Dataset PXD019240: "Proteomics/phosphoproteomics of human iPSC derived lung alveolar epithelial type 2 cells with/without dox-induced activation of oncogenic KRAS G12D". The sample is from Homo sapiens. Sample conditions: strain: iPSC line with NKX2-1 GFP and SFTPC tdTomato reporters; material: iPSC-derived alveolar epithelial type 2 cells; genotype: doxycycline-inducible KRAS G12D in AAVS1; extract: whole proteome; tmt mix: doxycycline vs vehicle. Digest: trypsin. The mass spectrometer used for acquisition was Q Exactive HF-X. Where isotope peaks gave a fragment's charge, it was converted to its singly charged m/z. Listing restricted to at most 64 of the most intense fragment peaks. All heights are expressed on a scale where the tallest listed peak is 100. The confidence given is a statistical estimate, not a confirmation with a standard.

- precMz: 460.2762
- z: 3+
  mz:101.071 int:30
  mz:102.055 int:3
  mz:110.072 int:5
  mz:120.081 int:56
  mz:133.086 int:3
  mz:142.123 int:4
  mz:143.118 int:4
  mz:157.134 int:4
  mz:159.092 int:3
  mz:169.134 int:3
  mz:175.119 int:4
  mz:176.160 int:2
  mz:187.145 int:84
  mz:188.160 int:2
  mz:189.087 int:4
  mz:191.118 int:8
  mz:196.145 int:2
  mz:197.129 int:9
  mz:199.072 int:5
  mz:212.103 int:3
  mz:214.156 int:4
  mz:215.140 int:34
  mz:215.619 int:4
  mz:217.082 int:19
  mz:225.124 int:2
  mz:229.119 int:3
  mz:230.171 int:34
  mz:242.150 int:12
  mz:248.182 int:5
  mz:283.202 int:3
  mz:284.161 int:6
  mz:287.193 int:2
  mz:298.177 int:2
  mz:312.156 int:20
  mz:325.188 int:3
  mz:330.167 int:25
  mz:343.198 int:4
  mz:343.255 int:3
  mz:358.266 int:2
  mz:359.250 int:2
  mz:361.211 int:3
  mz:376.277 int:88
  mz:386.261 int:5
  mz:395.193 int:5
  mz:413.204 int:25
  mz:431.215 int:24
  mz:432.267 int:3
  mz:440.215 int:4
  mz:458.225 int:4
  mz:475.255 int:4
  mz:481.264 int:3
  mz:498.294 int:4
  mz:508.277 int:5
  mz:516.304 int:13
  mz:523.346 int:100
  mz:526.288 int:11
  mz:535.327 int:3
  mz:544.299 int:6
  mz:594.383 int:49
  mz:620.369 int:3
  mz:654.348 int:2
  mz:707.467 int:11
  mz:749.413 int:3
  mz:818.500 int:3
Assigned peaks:
* 101.07 = imm(Q)
* 120.08 = imm(F)
* 187.15 = a2
* 189.09 = int. DT-CO
* 197.13 = b2-H2O
* 199.07 = int. DT-H2O
* 214.16 = int. IQ-CO
* 215.14 = b2
* 217.08 = int. DT
* 229.12 = int. LD
* 230.17 = tag ion
* 242.15 = int. IQ
* 312.16 = b3-H2O
* 325.19 = int. TIQ-H2O
* 330.17 = b3
* 343.20 = int. TIQ
* 358.27 = y1-H2O
* 359.25 = y1-NH3
* 376.28 = y1
* 413.20 = b4-H2O
* 431.22 = b4
* 458.23 = int. DTIQ
* 516.30 = a5
* 523.35 = y2
* 526.29 = b5-H2O
* 544.30 = b5
* 594.38 = y3
* 654.35 = b6-H2O
* 707.47 = y4
* 818.50 = y5-NH3
First choice: TLDTIQLAFK[TMT6plex] (very strong, 99%)
PTMs: a TMT 6/10/11-plex tag on K10
Calculated monoisotopic mass: 1377.8071 Da
Mass error: -0.2 ppm
Explained intensity: 85%
Bonds covered: 8 of 9
From protein: Lysophosphatidylcholine acyltransferase 1 (LPCAT1, Q8NF37)
Position in protein: 417-426
Species: Homo sapiens
Precursor neutral mass: 1377.807 Da
Stretches of unproven order: T1-L2